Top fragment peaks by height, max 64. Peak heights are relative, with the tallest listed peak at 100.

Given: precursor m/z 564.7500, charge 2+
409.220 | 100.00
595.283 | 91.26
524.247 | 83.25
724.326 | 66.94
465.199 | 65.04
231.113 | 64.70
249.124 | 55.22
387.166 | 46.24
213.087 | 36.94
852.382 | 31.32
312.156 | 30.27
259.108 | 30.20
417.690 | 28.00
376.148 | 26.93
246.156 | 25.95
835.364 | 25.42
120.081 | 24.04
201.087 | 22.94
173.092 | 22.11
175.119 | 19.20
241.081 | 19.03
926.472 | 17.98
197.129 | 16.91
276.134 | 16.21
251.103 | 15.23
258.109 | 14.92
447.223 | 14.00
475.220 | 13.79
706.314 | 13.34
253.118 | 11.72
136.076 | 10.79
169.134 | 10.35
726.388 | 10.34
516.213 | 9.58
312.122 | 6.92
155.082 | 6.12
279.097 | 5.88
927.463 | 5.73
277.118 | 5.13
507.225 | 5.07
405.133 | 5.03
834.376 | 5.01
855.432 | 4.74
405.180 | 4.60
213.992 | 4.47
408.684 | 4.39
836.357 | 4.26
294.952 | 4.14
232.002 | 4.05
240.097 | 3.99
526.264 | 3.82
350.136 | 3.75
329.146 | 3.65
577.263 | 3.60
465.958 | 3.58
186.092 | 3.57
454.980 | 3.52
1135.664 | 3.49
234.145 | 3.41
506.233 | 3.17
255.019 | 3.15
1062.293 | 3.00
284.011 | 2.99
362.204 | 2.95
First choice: EFQEAN(deam)YAR (almost certain, 99%)
Elemental formula: C49H69N13O18
Calculated mass: 1127.4884 Da
Precursor error: -2.6 ppm
Share of listed intensity explained: 65%
Measured neutral mass: 1127.485 Da
Order taken from the database: E1-F2
Labelled peaks: [(120.081, "immonium F"), (136.076, "immonium Y"), (173.092, "int EA-28"), (175.119, "y1"), (201.087, "int EA"), (240.097, "int QE-18"), (246.156, "y2"), (249.124, "a2"), (251.103, "int N(deam)Y-28"), (258.109, "int QE"), (259.108, "b2-18"), (276.134, "int FQ"), (277.118, "b2"), (279.097, "int N(deam)Y"), (329.146, "int QEA"), (350.136, "int AN(deam)Y"), (387.166, "b3-18"), (405.180, "b3"), (409.220, "y3"), (417.690, "y7-18(2+)"), (506.233, "y4-18"), (507.225, "y4-17"), (516.213, "b4-18"), (524.247, "y4"), (595.283, "y5"), (706.314, "y6-18"), (724.326, "y6"), (834.376, "y7-18"), (835.364, "y7-17"), (852.382, "y7")]

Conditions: The sample originates from Homo sapiens. Enzyme used for proteolysis: trypsin. Fragmentation method: HCD.